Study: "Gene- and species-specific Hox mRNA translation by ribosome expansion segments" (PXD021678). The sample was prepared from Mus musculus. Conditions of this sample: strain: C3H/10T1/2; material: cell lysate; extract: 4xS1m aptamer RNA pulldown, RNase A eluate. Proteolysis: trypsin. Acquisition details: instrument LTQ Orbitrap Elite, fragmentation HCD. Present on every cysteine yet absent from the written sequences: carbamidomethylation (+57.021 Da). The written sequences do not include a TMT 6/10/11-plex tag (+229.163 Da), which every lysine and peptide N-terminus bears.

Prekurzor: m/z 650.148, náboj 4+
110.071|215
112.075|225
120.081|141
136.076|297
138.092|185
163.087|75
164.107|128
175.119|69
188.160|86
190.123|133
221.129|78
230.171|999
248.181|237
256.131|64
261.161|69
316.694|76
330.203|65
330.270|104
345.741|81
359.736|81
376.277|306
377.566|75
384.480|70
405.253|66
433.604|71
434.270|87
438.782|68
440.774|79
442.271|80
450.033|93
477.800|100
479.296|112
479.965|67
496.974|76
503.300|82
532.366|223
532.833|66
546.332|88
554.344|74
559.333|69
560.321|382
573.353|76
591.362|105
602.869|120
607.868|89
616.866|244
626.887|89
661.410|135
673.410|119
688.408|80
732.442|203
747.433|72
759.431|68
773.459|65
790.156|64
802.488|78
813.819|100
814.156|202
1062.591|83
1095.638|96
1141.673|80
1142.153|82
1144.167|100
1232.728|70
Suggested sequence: MKWTNLLYKAEGVK, very strong, 99%
Modifications: only the fixed ones
Theoretical neutral mass: 2596.5586 Da
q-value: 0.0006
Source protein: Surfeit locus protein 6 (Surf6, P70279)
Protein positions: 262-275
Species: Mus musculus
Fragment annotation:
imm Y	136.076
intact tag	230.171
b2++	359.736
y1+	376.277
b4++	503.300
y3+	532.366
b5++	560.321
b6-H2O++	607.868
b6++	616.866
y7++	626.887
y4+	661.410
b7++	673.410
y5+	732.442
internal KWTN	759.431
b6+	1232.728